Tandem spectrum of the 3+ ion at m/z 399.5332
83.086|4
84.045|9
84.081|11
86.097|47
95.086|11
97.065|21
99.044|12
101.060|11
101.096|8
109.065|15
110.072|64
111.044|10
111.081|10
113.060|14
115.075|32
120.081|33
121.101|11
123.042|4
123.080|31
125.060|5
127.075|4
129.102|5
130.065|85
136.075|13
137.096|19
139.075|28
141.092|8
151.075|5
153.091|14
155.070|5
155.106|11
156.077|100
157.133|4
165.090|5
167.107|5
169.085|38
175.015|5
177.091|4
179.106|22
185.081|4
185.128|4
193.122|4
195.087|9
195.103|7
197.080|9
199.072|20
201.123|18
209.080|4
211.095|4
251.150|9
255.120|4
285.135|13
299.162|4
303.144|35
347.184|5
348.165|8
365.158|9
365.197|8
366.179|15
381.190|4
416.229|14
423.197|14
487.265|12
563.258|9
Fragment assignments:
156.077  y1
303.144  y2
416.229  y3
487.265  y4
366.179  b3
423.197  b4
285.135  y2-H2O
348.165  b3-H2O
201.123  a2
86.097  L/I immonium
110.072  H immonium
120.081  F immonium
Candidate peptides:
1. DIHGWTALFH [almost certain]
Mods: none
Intensity explained: 38%
Bonds covered: 6 of 9
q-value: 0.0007
From protein: Ankyrin repeat and SAM domain-containing protein 3 (Anks3, Q9CZK6)
Location: 132-141
Species: Mus musculus
Cleavage: one end was not made by the enzyme
Order not fixed by the main ion series: D1-H3, W5-T6

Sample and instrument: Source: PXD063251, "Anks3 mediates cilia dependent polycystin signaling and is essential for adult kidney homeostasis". The sample analysed here came from Mus musculus. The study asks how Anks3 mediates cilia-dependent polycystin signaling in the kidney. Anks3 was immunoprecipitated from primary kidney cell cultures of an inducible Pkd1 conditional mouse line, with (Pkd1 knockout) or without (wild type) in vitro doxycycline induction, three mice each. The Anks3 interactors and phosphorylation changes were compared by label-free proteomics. Conditions of this sample: strain: Pkd1 flox/flox; Pax8rtTA; TetOCre; material: primary kidney cell culture; extract: anti-Anks3 immunoprecipitate, 75 kDa gel band. Proteins were proteolysed with trypsin. The peptides were measured on Q Exactive Plus.